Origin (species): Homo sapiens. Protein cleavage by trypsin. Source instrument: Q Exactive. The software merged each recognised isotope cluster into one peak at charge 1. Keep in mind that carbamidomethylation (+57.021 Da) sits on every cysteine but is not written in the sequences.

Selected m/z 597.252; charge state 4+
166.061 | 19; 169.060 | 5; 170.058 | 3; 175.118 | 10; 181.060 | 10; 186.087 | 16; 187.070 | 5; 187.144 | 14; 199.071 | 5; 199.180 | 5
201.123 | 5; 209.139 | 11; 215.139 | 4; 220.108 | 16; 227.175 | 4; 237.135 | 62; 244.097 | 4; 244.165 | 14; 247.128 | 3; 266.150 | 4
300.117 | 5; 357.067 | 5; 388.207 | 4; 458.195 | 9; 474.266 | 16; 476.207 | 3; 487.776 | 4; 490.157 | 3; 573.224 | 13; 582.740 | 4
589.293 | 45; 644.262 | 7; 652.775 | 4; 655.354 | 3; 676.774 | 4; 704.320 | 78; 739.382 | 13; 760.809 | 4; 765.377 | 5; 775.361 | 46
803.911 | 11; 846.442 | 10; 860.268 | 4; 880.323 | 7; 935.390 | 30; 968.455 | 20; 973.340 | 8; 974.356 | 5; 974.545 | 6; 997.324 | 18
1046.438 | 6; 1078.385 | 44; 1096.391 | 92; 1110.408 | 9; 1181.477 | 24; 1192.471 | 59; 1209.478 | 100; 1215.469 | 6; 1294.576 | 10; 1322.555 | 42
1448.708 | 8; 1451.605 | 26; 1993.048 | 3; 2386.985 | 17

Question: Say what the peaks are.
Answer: 247.128: y2 +DL; 474.266: y4 +RA; 589.293: y5 +D; 704.320: y6 +D; 775.361: y7 +A; 935.390: y8 +C; 237.135: b2 +VH; 1096.391: b9; 1209.478: b10 +L; 1322.555: b11 +L; 1451.605: b12 +E; 1078.385: b9-H2O; 652.775: b11-H2O++; 209.139: a2; 1181.477: a10; 187.070: internal AD; 199.180: internal LL-CO; 227.175: internal LL

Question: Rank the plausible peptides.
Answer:
- VHTECCHGDLLECADDRADL | near certain, 99%